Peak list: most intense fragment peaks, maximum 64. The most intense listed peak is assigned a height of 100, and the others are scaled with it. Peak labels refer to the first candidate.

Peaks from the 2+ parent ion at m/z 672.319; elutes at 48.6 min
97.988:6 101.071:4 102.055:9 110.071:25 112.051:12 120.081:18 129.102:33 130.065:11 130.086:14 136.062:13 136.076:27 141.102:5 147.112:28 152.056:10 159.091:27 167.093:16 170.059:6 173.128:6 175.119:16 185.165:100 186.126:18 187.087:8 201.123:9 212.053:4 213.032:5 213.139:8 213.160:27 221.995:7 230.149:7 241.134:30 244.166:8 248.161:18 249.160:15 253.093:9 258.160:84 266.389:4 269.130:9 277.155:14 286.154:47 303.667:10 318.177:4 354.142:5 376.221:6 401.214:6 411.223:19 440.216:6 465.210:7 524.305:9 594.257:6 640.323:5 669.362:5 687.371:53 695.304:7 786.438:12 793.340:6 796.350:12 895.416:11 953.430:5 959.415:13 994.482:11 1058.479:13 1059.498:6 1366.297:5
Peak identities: a2 = 258.160, b2 = 286.154, y1-H2O = 129.102, y1 = 147.112, imm W = 159.091, imm Y = 136.076, y1-NH3 = 130.086, y8 = 959.415, y9 = 1058.479, y7 = 796.350, y9-CH4SO = 994.482, y8-CH4SO = 895.416, imm E = 102.055, y6 = 695.304, y4 = 465.210, y5 = 594.257, y4-CH4SO = 401.214, precursor-CH4SO^2+ = 640.323, y3 = 318.177
Best match: WVVYTTEM[+15.9949]NGK (99%)
Monoisotopic mass: 1342.6227 Da; Matched intensity: 38%; Taxon: Homo sapiens

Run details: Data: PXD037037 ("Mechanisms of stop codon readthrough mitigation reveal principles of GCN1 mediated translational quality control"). Species in the dataset: Caenorhabditis elegans and Homo sapiens. The peptides result from digestion with trypsin. The fragmentation method was HCD, and the measurements were made on Q Exactive HF.